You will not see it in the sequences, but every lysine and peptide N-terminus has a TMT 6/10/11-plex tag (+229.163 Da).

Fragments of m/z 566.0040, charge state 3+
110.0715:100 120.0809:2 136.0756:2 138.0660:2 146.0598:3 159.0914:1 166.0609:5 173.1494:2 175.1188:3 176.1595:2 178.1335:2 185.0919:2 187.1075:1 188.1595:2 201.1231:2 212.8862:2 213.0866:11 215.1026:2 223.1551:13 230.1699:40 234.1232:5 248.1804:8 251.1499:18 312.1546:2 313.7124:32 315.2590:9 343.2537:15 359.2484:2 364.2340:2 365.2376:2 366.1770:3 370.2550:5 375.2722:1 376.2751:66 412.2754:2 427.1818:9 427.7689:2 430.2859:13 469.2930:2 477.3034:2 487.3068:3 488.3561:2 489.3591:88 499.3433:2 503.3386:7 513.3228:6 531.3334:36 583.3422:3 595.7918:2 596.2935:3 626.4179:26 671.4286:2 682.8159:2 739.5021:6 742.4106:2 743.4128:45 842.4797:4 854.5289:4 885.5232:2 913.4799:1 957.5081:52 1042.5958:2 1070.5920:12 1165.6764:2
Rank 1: ISTPDVDLHLK (99%)
Calculated mass: 1694.9973 Da
Explained intensity: 90%
Stretches of unproven order: P4-D5
Matched peaks:
376.2751	y1
489.3591	y2
626.4179	y3
313.7124	y3^2
739.5021	y4
370.2550	y4^2
854.5289	y5
427.7689	y5^2
477.3034	y6^2
1165.6764	y8
583.3422	y8^2
343.2537	b1
430.2859	b2
531.3334	b3
743.4128	b5
842.4797	b6
957.5081	b7
1070.5920	b8
359.2484	y1-NH3
412.2754	b2-H2O
513.3228	b3-H2O
315.2590	a1
503.3386	a3
1042.5958	a8
185.0919	int. PD-CO
187.1075	int. DV-CO
213.0866	int. PD
215.1026	int. DV
223.1551	int. LH-CO
251.1499	int. LH
312.1546	int. PDV
364.2340	int. LHL
366.1770	int. DLH
427.1818	int. PDVD
110.0715	imm H
230.1699	cleaved tag

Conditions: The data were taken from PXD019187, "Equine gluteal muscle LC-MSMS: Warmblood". The biological material was derived from Equus caballus. The sample: strain: Warmblood; material: gluteus medius muscle; mixed groups: myofibrillar myopathy and control horses in one TMT10 set; extract: RIPA buffer protein extract, tryptic peptides. Digestion enzyme: trypsin. Recorded on Q Exactive HF.